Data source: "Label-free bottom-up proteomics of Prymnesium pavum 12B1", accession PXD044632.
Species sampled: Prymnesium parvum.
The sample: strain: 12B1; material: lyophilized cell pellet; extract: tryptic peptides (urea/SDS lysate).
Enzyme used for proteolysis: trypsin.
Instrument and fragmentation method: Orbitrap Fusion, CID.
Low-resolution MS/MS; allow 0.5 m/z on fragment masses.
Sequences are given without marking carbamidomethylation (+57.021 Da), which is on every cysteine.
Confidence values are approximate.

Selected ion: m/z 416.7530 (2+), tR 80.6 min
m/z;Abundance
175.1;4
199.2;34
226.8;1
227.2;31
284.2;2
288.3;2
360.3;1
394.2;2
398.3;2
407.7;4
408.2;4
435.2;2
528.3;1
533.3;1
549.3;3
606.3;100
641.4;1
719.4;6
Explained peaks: 175.1 = y1 | 288.3 = y2 | 435.2 = y3 | 549.3 = y4 | 606.3 = y5 | 719.4 = y6 | 227.2 = b2 | 284.2 = b3 | 398.3 = b4 | 528.3 = b5-NH3 | 199.2 = a2 | 407.7 = parent-H2O++
What it could be:
1) LLGNFLR | 0.99
Modified residues: none
Formula: C39H65N11O9
Theoretical neutral mass: 831.4967 Da
Cleavages seen: 6 of 6
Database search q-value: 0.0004
Residues whose order the peaks leave open: none